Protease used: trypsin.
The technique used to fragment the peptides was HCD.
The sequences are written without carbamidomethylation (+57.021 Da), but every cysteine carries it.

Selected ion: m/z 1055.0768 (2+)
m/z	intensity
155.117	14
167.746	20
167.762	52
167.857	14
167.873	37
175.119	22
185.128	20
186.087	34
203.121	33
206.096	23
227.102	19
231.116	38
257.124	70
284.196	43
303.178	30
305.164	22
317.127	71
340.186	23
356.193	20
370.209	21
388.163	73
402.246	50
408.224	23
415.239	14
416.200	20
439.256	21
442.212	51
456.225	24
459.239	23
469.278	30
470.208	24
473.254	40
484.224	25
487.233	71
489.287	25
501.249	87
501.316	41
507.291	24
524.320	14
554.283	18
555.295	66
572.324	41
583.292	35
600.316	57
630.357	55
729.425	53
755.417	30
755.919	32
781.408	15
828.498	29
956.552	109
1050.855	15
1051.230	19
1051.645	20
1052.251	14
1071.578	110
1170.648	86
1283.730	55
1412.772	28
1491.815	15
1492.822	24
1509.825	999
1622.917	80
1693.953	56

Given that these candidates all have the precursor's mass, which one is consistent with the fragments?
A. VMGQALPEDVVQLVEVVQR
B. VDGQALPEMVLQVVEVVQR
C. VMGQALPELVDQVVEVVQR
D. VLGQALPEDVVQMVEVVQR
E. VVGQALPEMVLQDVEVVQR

Answer: C (VMGQALPELVDQVVEVVQR).

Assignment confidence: 0.99
Labelled peaks:
175.119	y1
185.128	internal AL
186.087	internal GQ
203.121	a2
227.102	internal PE
231.116	b2
257.124	internal GQA
303.178	y2
317.127	internal MGQ
340.186	internal LPE
370.209	internal GQAL
388.163	internal MGQA
402.246	y3
416.200	b4
439.256	internal PELV
459.239	a5
470.208	b5-NH3
487.233	b5
501.316	y4
554.283	internal PELVD
572.324	a6
583.292	b6-NH3
600.316	b6
630.357	y5
729.425	y6
755.417	y13²⁺
755.919	y13²⁺ 13C
828.498	y7
956.552	y8
1071.578	y9
1170.648	y10
1283.730	y11
1412.772	y12
1491.815	y13-H2O
1492.822	y13-H2O 13C
1509.825	y13
1622.917	y14
1693.953	y15